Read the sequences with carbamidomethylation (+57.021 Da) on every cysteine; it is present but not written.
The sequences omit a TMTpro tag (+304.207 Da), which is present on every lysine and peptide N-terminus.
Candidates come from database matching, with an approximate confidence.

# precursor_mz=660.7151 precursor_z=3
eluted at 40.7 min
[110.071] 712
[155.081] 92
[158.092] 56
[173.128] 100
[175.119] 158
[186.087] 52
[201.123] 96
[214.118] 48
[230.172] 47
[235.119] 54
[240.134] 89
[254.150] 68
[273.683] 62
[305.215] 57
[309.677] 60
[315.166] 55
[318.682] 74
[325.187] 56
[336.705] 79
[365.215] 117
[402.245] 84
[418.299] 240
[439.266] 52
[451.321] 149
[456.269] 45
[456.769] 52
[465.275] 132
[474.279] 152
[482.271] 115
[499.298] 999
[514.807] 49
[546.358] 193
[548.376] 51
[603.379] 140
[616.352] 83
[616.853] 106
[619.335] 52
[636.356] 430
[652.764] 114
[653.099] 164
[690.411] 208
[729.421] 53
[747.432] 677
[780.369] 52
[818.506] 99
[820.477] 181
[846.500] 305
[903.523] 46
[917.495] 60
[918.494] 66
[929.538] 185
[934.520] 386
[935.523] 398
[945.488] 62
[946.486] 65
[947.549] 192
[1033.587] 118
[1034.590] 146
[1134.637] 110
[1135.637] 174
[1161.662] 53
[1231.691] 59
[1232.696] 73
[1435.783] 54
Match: LQGSGVTVNALHPGVAR
Assignment confidence: confident
Elemental formula: C80[13C]7H147N25[15N]2O25
Calculated monoisotopic mass: 1979.1237 Da
Mass error: -0.1 ppm
Matched intensity: 78%
Bond coverage: 14 of 16
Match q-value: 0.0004
Protein: Retinol dehydrogenase 13 (RDH13, Q8NBN7)
Organism: Homo sapiens
Observed mass: 1979.123 Da
Order not shown by the fragments: G14-A16
What each peak is:
[110.071] 712 "immonium H"
[155.081] 92 "PG internal"
[158.092] 56 "y1-NH3"
[173.128] 100 "VT-CO internal"
[175.119] 158 "y1"
[186.087] 52 "QG internal"
[201.123] 96 "VT internal"
[214.118] 48 "VN internal"
[230.172] 47 "?"
[235.119] 54 "HP internal"
[240.134] 89 "?"
[254.150] 68 "PGV internal"
[273.683] 62 "?"
[305.215] 57 "cleaved tag"
[309.677] 60 "?"
[315.166] 55 "TVN internal"
[318.682] 74 "y6++"
[325.187] 56 "PGVA internal"
[336.705] 79 "?"
[365.215] 117 "?"
[402.245] 84 "y4"
[418.299] 240 "b1"
[439.266] 52 "?"
[451.321] 149 "?"
[456.269] 45 "?"
[456.769] 52 "?"
[465.275] 132 "?"
[474.279] 152 "?"
[482.271] 115 "y5-NH3"
[499.298] 999 "y5"
[514.807] 49 "?"
[546.358] 193 "b2"
[548.376] 51 "?"
[603.379] 140 "b3"
[616.352] 83 "?"
[616.853] 106 "?"
[619.335] 52 "y6-NH3"
[636.356] 430 "y6"
[652.764] 114 "?"
[653.099] 164 "?"
[690.411] 208 "b4"
[729.421] 53 "b5-H2O"
[747.432] 677 "b5"
[780.369] 52 "?"
[818.506] 99 "a6"
[820.477] 181 "y8"
[846.500] 305 "b6"
[903.523] 46 "b16++"
[917.495] 60 "y9-NH3"
[918.494] 66 "y9-NH3 M+1"
[929.538] 185 "b7-H2O"
[934.520] 386 "y9"
[935.523] 398 "y9 M+1"
[945.488] 62 "?"
[946.486] 65 "?"
[947.549] 192 "b7"
[1033.587] 118 "y10"
[1034.590] 146 "y10 M+1"
[1134.637] 110 "y11"
[1135.637] 174 "?"
[1161.662] 53 "?"
[1231.691] 59 "b10"
[1232.696] 73 "b10 M+1"
[1435.783] 54 "?"

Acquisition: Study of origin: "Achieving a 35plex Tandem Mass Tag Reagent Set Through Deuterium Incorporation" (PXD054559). Sample organism: Homo sapiens. Protein cleavage by trypsin. For these spectra the fragmentation method was HCD.